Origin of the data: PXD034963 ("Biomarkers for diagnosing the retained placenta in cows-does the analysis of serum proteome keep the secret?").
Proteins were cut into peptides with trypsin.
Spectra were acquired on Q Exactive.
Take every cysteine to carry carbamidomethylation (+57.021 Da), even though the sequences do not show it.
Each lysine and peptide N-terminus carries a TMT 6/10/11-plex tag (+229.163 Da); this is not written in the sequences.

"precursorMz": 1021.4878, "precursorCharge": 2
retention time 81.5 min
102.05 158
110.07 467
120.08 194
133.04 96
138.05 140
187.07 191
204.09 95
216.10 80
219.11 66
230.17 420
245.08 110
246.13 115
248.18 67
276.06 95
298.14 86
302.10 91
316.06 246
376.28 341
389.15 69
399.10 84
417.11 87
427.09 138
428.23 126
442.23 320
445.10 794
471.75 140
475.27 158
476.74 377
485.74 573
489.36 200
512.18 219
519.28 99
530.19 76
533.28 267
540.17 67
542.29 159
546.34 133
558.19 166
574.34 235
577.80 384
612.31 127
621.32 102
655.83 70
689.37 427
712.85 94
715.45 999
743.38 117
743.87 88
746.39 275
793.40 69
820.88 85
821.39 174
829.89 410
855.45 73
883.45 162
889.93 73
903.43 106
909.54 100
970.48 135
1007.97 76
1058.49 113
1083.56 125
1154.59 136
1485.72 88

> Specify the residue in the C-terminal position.
Phenylalanine [F].

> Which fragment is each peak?
475.27: b3
574.34: b4
689.37: b5
746.39: b6
883.45: b7
970.48: b8
1083.56: b9
542.29: b9^2
1154.59: b10
577.80: b10^2
621.32: b11^2
829.89: b15^2
903.43: b16^2
219.11: y2-H2O
533.28: b9-H2O^2
612.31: b11-H2O^2
655.83: b12-H2O^2
712.85: b13-H2O^2
820.88: b15-H2O^2
821.39: b15-NH3^2
546.34: a4
855.45: a7
110.07: imm. H
120.08: imm. F
230.17: whole tag

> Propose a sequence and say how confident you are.
GTSVDGHSLASSNTDFAF
Confidence in the match: secure, 99%